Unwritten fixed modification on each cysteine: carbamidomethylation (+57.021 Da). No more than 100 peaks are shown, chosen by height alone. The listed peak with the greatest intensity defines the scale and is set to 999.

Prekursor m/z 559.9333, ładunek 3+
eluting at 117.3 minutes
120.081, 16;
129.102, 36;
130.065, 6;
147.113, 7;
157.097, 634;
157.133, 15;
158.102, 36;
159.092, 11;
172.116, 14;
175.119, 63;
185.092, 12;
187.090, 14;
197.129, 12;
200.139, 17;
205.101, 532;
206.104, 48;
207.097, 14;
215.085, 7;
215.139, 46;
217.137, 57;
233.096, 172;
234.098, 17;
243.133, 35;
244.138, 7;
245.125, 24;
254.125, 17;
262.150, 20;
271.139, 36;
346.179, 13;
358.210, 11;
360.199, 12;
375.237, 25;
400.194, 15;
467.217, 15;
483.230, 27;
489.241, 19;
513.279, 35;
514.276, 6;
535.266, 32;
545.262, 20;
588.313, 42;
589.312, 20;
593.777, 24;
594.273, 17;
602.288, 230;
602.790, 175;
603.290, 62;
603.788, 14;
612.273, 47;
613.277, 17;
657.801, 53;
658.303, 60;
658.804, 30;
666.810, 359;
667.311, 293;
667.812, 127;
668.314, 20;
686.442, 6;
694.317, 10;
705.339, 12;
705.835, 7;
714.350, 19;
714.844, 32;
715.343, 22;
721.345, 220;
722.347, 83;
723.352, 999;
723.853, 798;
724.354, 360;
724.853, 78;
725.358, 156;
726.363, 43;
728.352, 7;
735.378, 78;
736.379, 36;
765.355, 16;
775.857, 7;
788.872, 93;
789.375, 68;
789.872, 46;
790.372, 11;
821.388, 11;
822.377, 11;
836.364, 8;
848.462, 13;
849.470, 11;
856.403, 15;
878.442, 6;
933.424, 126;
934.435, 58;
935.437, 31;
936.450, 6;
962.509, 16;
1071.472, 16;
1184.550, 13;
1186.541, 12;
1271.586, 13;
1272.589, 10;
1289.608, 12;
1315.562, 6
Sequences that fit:
1) TMIENRPDWCLSR | firm
Modifications: only the fixed ones; Theoretical neutral mass: 1676.7763 Da; Precursor error: +1.1 ppm; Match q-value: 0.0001; From protein: Isoleucine--tRNA ligase (ileS, P56456); Protein positions: 458-470; Precursor neutral mass: 1676.778 Da; Residues the ladder does not order: P7-D8
Peak labels: 175.119 [y1], 262.150 [y2], 375.237 [y3], 535.266 [y4], 721.345 [y5], 933.424 [y7], 467.217 [y7(2+)], 545.262 [y8(2+)], 602.288 [y9(2+)], 666.810 [y10(2+)], 723.352 [y11(2+)], 788.872 [y12(2+)], 233.096 [b2], 346.179 [b3], 244.138 [y2-18], 245.125 [y2-17], 358.210 [y3-17], 1186.541 [y9-17], 593.777 [y9-17(2+)], 657.801 [y10-18(2+)], 658.303 [y10-17(2+)], 714.350 [y11-18(2+)], 714.844 [y11-17(2+)], 215.085 [b2-18], 205.101 [a2], 215.139 [internal IE-28], 243.133 [internal IE], 400.194 [internal ENR], 483.230 [internal NRPD], 513.279 [internal IENR], 159.092 [W immonium], 206.104 [a2 M+1], 234.098 [b2 M+1], 602.790 [y9(2+) M+1], 603.290 [y9(2+) M+2], 603.788 [y9(2+) M+3], 658.804 [y10-17(2+) M+1], 667.311 [y10(2+) M+1], 667.812 [y10(2+) M+2], 668.314 [y10(2+) M+3], 715.343 [y11-17(2+) M+1], 722.347 [y5 M+1], 723.853 [y11(2+) M+1], 724.354 [y11(2+) M+2], 724.853 [y11(2+) M+3], 789.375 [y12(2+) M+1], 789.872 [y12(2+) M+2], 790.372 [y12(2+) M+3], 934.435 [y7 M+1], 935.437 [y7 M+2]
Probably mixed in: GVNLFVENAR, charge 2, m/z 559.80; its peaks: 157.097 [b2], 271.139 [b3], 360.199 [y3], 489.241 [y4], 588.313 [y5], 735.378 [y6], 848.462 [y7], 962.509 [y8]

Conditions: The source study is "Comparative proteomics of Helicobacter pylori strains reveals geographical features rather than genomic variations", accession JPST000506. Enzymatic digestion was performed using trypsin.